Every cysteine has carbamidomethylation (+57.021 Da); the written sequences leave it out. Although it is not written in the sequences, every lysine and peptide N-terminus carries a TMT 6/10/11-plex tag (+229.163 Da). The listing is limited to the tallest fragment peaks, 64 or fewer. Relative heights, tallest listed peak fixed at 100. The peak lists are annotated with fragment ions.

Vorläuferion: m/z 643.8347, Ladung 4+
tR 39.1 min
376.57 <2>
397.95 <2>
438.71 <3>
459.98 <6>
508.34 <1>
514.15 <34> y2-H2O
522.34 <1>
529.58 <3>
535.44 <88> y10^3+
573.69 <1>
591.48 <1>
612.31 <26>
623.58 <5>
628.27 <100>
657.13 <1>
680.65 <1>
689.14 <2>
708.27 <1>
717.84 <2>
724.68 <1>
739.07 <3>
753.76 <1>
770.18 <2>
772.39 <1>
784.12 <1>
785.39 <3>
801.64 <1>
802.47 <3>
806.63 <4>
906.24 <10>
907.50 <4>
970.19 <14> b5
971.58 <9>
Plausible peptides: {"EYWM(+15.99)DPEGEM(+15.99)KPGRK": 0.99}
Modified residues: oxidation on M4 and oxidation on M10
Chemical formula: C105[13C]12H181N24[15N]3O33S2
Calculated monoisotopic mass: 2571.3070 Da
Error: +1.0 ppm
Explained intensity: 40%
Bonds covered: 1 of 14
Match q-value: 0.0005
Organism: Homo sapiens

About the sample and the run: The biological material was derived from Homo sapiens. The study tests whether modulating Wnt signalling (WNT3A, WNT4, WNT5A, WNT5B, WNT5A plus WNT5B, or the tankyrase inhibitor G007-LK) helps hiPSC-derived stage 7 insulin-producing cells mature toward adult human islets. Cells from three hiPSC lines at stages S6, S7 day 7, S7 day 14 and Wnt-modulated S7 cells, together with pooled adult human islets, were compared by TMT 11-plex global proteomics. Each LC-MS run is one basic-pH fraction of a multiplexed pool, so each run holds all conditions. The sample: run type: fraction series; material: hiPSC-derived pancreatic endocrine cells and adult pancreatic islets (mixed in TMT pool); extract: basic pH reversed-phase peptide fraction. Enzyme: trypsin. Fragmentation was carried out by CID, with Orbitrap Fusion as the instrument. Expect fragment mass errors of up to 0.5 m/z.